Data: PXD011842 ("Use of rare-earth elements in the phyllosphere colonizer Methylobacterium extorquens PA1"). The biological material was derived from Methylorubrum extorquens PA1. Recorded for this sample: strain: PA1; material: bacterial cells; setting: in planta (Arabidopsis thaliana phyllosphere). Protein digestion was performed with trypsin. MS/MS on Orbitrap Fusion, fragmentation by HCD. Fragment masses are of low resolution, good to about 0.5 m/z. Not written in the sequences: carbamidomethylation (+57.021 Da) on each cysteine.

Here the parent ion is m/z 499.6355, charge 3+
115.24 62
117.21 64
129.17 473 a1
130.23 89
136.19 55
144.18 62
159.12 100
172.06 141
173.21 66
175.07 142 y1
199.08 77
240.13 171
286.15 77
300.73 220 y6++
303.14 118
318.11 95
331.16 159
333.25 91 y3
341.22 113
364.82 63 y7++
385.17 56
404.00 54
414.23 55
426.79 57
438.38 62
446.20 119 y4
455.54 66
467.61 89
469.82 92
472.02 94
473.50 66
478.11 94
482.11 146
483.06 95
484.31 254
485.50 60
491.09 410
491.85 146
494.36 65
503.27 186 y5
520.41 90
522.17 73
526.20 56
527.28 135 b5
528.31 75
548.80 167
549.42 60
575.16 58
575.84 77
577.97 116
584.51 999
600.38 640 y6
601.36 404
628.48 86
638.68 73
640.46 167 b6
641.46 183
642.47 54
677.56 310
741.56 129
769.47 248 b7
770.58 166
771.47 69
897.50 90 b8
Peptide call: RAVTVLEKPGLASR
Confidence in the match: 0.99
Alternatives: none
Elemental formula: C65H117N21O19
Calculated monoisotopic mass: 1495.8835 Da
Matched intensity: 28%
Backbone bonds with an ion: 8 of 13
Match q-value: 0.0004